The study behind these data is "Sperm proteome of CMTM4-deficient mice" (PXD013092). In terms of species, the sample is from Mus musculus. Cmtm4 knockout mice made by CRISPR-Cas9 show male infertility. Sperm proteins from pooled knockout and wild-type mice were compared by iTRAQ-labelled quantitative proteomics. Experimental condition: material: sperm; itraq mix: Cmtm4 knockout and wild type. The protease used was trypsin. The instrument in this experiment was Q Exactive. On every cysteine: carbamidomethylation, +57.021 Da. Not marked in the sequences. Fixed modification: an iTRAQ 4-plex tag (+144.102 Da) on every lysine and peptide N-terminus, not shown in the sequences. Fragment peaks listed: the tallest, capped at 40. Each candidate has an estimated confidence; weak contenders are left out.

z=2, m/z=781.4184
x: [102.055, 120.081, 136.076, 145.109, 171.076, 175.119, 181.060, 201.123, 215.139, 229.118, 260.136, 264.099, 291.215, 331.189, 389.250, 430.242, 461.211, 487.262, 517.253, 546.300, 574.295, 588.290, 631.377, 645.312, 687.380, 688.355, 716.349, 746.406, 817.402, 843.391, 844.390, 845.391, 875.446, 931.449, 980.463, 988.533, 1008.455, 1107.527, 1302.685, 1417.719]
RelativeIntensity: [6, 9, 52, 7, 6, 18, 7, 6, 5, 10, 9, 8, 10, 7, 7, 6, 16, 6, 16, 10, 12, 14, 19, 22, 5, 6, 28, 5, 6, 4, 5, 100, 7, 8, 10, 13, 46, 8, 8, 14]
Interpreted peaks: imm E at 102.055, tag ion at 145.109, y1+ at 175.119, b1+ at 260.136, y3+ at 389.250, b3+ at 461.211, a4+ at 546.300, b4+ at 574.295, y5+ at 631.377, b5+ at 687.380, y6+ at 746.406, y7+ at 875.446, b7+ at 931.449, y8+ at 988.533, y11+ at 1302.685
Best match: N[+0.9840]SNILEDLETLR
Est. probability: 90%
Next best: none in contention
Formula: C63[13C]3H112N17[15N]O25; Theoretical neutral mass: 1560.8117 Da; Error: +6.7 ppm; Source protein: Coatomer subunit delta (Arcn1, Q5XJY5); Position in protein: 73-84; Precursor neutral mass: 1560.822 Da; Residues whose order the peaks leave open: S2-N3, L8-E9, T10-L11